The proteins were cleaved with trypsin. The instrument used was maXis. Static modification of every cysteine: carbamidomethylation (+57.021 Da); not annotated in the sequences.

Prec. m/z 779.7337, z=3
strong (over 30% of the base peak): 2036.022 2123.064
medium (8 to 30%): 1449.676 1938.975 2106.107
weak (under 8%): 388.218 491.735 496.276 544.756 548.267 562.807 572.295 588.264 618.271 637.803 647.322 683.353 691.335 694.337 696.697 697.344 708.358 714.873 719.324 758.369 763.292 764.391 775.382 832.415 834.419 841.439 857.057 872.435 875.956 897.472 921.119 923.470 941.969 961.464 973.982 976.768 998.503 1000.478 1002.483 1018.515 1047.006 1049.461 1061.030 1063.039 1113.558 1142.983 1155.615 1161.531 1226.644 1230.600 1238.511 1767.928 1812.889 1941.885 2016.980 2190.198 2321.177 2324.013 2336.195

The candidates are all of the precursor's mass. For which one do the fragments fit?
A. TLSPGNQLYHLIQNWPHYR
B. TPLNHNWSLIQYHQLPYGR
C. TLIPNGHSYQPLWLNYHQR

Answer A: TLSPGNQLYHLIQNWPHYR.

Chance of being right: 99%
Peak labels: 572.30 -> y4 | 708.36 -> y17(3+) | 758.37 -> y5 | 875.96 -> y13-17(2+) | 923.47 -> b16-17(2+) | 1000.48 -> y7 | 1018.52 -> y16(2+) | 1113.56 -> y8 | 1226.64 -> y9 | 1767.93 -> y13 | 1938.98 -> y15 | 2036.02 -> y16 | 2123.06 -> y17